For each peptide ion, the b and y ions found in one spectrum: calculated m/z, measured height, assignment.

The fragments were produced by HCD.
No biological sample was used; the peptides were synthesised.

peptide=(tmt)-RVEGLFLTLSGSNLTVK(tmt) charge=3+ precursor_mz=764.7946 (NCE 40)
	307.695	5 b3^2
	336.206	5 b4^2
	376.276	100 y1
	386.271	8 b1
	392.748	19 b5^2
	466.282	61 b6^2
	475.344	55 y2
	522.824	51 b7^2
	573.348	53 b8^2
	574.348	3 y9^2
	576.392	80 y3
	614.382	12 b3
	629.890	12 b9^2
	671.404	5 b4
	673.406	12 b10^2
	689.476	22 y4
	701.916	6 b11^2
	745.432	6 b12^2
	784.488	23 b5
	802.454	11 b13^2
	803.519	13 y5
	858.996	3 b14^2
	890.551	10 y6
	931.556	40 b6
	947.572	16 y7
	1034.604	24 y8
	1044.640	17 b7
	1145.688	21 b8
	1147.688	7 y9
	1248.736	3 y10
	1258.772	5 b9
	1345.804	3 b10
	1603.901	3 b13

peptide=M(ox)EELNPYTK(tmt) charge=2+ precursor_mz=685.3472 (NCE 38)
	277.085	39 b2
	369.223	5 y4^2
	376.276	36 y1
	406.128	55 b3
	477.323	33 y2
	519.212	7 b4
	633.255	2 b5
	640.387	16 y3
	737.440	100 y4
	851.482	20 y5
	964.567	6 y6
	1093.609	2 y7

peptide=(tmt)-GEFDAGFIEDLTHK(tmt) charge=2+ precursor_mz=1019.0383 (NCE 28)
	287.192	3 b1
	376.276	52 y1
	416.234	22 b2
	513.335	41 y2
	563.303	10 b3
	614.382	21 y3
	678.330	100 b4
	727.466	59 y4
	749.367	19 b5
	806.388	11 b6
	831.404	3 b13^2
	842.493	16 y5
	953.457	17 b7
	971.536	16 y6
	1066.541	12 b8
	1084.620	11 y7
	1195.583	13 b9
	1231.688	5 y8
	1288.710	12 y9
	1310.610	33 b10
	1359.747	36 y10
	1423.694	7 b11
	1474.774	3 y11
	1524.742	7 b12
	1621.842	2 y12
	1661.801	4 b13

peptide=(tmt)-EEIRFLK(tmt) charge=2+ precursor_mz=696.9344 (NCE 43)
	359.213	62 b1
	376.276	81 y1
	379.224	10 b4^2
	396.768	3 y4^2
	452.758	2 b5^2
	453.310	26 y5^2
	488.255	100 b2
	489.360	33 y2
	517.832	8 y6^2
	601.339	34 b3
	636.428	30 y3
	757.441	16 b4
	905.613	6 y5
	1017.593	9 b6

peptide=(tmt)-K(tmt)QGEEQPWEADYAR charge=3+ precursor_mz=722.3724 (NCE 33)
	175.119	24 y1
	246.156	4 y2
	294.218	6 b1^2
	358.247	7 b2^2
	386.758	5 b3^2
	409.219	68 y3
	451.279	28 b4^2
	504.233	13 y8^2
	515.800	51 b5^2
	579.830	100 b6^2
	587.428	5 b1
	595.283	20 y5
	628.356	11 b7^2
	715.487	2 b2
	721.396	16 b8^2
	724.326	19 y6
	785.917	19 b9^2
	821.435	5 b10^2
	878.949	39 b11^2
	901.551	3 b4
	910.405	12 y7
	960.481	3 b12^2
	995.999	8 b13^2
	1007.458	47 y8
	1030.593	8 b5
	1135.517	6 y9
	1158.652	13 b6
	1264.559	4 y10
	1450.623	2 y12